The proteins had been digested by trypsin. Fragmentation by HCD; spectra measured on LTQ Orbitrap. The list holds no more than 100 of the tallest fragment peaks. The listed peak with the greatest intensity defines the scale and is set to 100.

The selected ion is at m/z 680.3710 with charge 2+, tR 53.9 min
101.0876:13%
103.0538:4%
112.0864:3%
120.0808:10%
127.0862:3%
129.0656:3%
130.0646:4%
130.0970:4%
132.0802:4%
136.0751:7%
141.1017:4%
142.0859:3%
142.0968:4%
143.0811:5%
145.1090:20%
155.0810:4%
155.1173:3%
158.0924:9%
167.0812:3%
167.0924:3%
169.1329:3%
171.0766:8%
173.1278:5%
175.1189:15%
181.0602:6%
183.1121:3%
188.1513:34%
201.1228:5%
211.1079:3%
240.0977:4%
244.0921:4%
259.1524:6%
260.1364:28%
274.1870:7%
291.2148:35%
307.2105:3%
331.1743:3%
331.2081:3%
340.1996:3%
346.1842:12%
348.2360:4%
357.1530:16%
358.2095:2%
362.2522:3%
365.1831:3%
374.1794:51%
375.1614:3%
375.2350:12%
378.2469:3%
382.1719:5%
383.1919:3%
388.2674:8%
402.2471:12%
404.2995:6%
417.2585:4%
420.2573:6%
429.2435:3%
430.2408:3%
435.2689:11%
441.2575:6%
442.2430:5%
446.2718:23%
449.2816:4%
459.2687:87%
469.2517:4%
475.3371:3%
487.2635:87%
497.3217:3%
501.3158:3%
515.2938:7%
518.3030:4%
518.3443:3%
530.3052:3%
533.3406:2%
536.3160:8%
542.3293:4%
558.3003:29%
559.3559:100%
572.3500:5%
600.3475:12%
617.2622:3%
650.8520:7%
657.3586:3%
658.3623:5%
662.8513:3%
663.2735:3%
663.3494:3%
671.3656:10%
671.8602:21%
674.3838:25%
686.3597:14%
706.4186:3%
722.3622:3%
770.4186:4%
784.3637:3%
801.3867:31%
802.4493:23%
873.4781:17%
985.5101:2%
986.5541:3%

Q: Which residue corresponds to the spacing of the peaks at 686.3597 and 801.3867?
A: Observed 115.0270, residue mass 115.0269, matched to aspartate (D).

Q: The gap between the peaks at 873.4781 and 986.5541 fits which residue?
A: With a residue mass of 113.0841, leucine or isoleucine (L/I) matches the gap of 113.0760.

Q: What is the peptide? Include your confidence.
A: [iTRAQ4plex]-DNLAQDLATVR
Conf.: confident, 99%

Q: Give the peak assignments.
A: 559.3559 is y5 | 487.2635 is b3 | 459.2687 is a3 | 374.1794 is b2 | 801.3867 is b6 | 558.3003 is b4 | 260.1364 is b1 | 674.3838 is y6 | 802.4493 is y7 | 446.2718 is y4 | 671.8602 is p-17(2+) | 145.1090 is intact tag | 873.4781 is y8 | 357.1530 is b2-17 | 175.1189 is y1 | 686.3597 is b5 | 375.2350 is y3 | 346.1842 is a2 | 671.3656 is p-18(2+) | 158.0924 is y1-17 | 274.1870 is y2 | 173.1278 is int(TV-28) | 658.3623 is a5 | 201.1228 is int(TV) | 244.0921 is int(QD) | 469.2517 is b3-18 | 542.3293 is y5-17 | 112.0864 is imm. R-17 | 429.2435 is y4-17 | 657.3586 is y6-17 | 986.5541 is y9 | 183.1121 is int(TV-18) | 784.3637 is b6-17 | 530.3052 is a4 | 358.2095 is y3-17 | 985.5101 is b8

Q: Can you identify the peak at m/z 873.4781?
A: At m/z 873.4781 the ion is y8, which denotes the last 8 residues (AQDLATVR), charge 1+.